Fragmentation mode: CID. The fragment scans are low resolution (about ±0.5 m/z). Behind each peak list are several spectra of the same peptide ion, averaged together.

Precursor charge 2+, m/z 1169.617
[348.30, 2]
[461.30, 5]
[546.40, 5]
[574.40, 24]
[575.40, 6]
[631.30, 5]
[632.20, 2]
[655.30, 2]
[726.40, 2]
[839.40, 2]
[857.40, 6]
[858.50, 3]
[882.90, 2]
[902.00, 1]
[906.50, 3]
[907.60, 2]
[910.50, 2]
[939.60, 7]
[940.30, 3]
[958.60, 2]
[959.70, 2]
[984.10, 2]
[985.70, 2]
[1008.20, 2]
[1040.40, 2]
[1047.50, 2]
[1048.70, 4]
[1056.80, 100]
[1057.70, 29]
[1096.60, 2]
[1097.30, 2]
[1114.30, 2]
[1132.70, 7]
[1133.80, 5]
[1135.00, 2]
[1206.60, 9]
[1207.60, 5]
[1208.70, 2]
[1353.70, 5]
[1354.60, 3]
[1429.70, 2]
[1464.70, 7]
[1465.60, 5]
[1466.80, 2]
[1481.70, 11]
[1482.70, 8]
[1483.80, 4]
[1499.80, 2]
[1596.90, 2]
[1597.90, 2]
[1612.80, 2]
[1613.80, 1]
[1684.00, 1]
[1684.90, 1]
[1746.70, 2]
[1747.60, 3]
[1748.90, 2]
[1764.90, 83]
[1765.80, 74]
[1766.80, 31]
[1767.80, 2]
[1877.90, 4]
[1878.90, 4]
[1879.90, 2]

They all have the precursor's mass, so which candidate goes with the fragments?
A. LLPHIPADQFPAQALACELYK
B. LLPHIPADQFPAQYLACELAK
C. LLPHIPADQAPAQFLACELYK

The answer is A.

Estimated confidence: firm
Ions assigned: 461.30 = b4, 546.40 = a5, 574.40 = b5, 575.40 = b5 isotope, 655.30 = y5, 726.40 = y6, 857.40 = b8, 858.50 = b8 isotope, 882.90 = y16 2+, 910.50 = y8, 939.60 = y17 2+, 958.60 = b18 2+, 985.70 = b9, 1056.80 = y19 2+, 1096.60 = b20 2+, 1132.70 = b10, 1133.80 = b10 isotope, 1206.60 = y11, 1207.60 = y11 isotope, 1353.70 = y12, 1354.60 = y12 isotope, 1464.70 = y13-NH3, 1465.60 = y13-NH3 isotope, 1481.70 = y13, 1499.80 = b14, 1596.90 = y14, 1597.90 = y14 isotope, 1764.90 = y16, 1765.80 = y16 isotope, 1877.90 = y17, 1878.90 = y17 isotope